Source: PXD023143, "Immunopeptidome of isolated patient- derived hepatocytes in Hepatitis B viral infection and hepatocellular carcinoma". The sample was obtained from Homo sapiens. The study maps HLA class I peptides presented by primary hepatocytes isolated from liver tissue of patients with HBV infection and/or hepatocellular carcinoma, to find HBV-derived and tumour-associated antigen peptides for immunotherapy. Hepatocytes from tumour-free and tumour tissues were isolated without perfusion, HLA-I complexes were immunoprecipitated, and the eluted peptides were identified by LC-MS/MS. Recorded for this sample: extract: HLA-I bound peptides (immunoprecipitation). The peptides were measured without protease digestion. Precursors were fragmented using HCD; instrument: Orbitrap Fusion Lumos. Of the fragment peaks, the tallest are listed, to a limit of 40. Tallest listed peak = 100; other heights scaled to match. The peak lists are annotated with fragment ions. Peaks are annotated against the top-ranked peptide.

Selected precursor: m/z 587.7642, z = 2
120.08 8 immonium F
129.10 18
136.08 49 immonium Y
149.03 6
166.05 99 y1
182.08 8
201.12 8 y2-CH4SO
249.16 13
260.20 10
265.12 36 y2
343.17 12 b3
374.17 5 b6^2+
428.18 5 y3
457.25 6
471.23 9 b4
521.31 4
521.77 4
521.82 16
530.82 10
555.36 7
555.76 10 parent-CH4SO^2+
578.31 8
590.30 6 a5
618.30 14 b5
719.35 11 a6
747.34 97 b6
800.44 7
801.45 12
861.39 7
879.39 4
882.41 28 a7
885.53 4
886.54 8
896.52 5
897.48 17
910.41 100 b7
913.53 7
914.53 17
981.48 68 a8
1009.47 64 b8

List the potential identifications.
#1 RADQFEYVM[+15.9949]	very strong, 99%

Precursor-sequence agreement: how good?
The theoretical m/z is 587.7635, which gives an error of +1.2 ppm.

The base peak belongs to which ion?
It is b7 at m/z 910.41: the first 7 residues (RADQFEY), charge 1+.